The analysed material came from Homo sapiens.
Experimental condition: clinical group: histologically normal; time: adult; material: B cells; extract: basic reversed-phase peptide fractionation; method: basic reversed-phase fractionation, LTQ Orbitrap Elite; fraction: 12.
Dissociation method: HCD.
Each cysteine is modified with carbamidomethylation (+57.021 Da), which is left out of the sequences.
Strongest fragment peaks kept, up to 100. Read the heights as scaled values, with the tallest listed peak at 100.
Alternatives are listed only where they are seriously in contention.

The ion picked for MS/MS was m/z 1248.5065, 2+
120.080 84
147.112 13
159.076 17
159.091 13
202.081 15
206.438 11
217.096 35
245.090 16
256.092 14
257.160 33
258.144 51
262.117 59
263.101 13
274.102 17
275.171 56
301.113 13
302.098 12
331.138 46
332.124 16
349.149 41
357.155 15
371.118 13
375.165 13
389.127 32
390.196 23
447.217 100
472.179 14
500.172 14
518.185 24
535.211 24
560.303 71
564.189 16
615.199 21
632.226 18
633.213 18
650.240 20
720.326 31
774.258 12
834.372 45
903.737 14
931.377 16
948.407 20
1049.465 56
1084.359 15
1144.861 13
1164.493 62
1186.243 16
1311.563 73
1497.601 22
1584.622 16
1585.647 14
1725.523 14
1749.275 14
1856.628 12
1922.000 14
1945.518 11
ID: FNSADDFDSWFDTNNCLGDQK
Confidence: 0.99
PTMs: only the fixed ones
Monoisotopic mass: 2494.9972 Da
Error: +0.5 ppm
Share of listed intensity explained: 77%
From protein: SWI/SNF-related matrix-associated actin-dependent regulator of chromatin subfamily A member 5 (SMARCA5, O60264)
Protein positions: 359-379
Taxon: Homo sapiens
Labelled peaks:
m/z 147.112: y1
m/z 275.171: y2
m/z 390.196: y3
m/z 447.217: y4
m/z 560.303: y5
m/z 720.326: y6
m/z 834.372: y7
m/z 948.407: y8
m/z 1049.465: y9
m/z 1164.493: y10
m/z 1311.563: y11
m/z 262.117: b2
m/z 349.149: b3
m/z 535.211: b5
m/z 650.240: b6
m/z 257.160: y2-H2O
m/z 258.144: y2-NH3
m/z 931.377: y8-NH3
m/z 245.090: b2-NH3
m/z 331.138: b3-H2O
m/z 332.124: b3-NH3
m/z 518.185: b5-NH3
m/z 632.226: b6-H2O
m/z 633.213: b6-NH3
m/z 159.076: internal SA
m/z 202.081: internal NS
m/z 256.092: internal SAD-H2O
m/z 263.101: internal DF
m/z 274.102: internal SAD
m/z 301.113: internal GDQ
m/z 302.098: internal ADD
m/z 389.127: internal SADD
m/z 120.080: Imm-F
m/z 159.091: Imm-W